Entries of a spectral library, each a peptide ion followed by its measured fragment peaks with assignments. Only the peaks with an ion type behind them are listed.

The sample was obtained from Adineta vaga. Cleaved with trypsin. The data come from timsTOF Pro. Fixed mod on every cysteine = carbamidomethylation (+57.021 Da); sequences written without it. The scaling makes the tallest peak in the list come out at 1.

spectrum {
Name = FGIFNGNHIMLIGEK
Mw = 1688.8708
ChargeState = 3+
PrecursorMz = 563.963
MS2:
258.145:0.16 y2-18,
333.178:0.73 y3,
423.175:0.21 int NGNH,
446.262:0.45 y4,
556.305:0.45 y10(2+),
559.345:0.24 y5,
604.809:0.27 y11-17(2+),
613.323:0.46 y11(2+),
678.342:0.18 y12-17(2+),
678.839:0.25 y12-17(2+)+i,
686.854:0.72 y12(2+),
687.359:0.88 y12(2+)+i,
690.388:1.00 y6,
734.397:0.18 y13-18(2+),
743.395:0.16 y13(2+),
763.398:0.36 b14-18(2+),
763.898:0.60 b14-18(2+)+i,
771.908:0.36 y14(2+),
772.412:0.56 y14(2+)+i,
803.468:0.85 y7,
940.532:0.25 y8,
1226.633:0.15 b11-18
}
Estimated probability: 99%

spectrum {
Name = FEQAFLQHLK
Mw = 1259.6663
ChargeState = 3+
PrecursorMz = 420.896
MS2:
249.123:0.35 a2,
251.152:0.24 int HL,
379.210:0.46 int LQH,
397.259:1.00 y3,
405.178:0.53 b3,
460.253:0.15 int QAFL,
476.213:0.20 b4,
507.306:0.42 y4-18,
508.290:0.71 y4-17,
525.316:0.74 y4,
526.274:0.18 int FLQH,
638.399:0.62 y5,
785.467:0.63 y6,
856.504:0.83 y7
}
Estimated probability: 99%

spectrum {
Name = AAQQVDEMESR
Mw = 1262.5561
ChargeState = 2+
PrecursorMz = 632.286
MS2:
257.125:0.08 int QQ,
262.153:0.06 y2,
271.141:0.04 b3,
344.147:0.04 int VDE,
391.194:0.12 y3,
399.198:0.26 b4,
488.214:0.08 y8-18(2+),
498.265:0.08 b5,
522.234:0.26 y4,
552.243:0.33 y9-18(2+),
561.253:0.11 y9(2+),
588.259:0.04 y10-17(2+),
651.273:0.26 y5,
748.299:0.07 y6-18,
766.301:1.00 y6,
865.368:0.84 y7,
975.430:0.06 y8-18,
976.401:0.15 y8-17,
993.431:0.57 y8,
1104.457:0.11 y9-17,
1121.490:0.06 y9
}
Estimated probability: 99%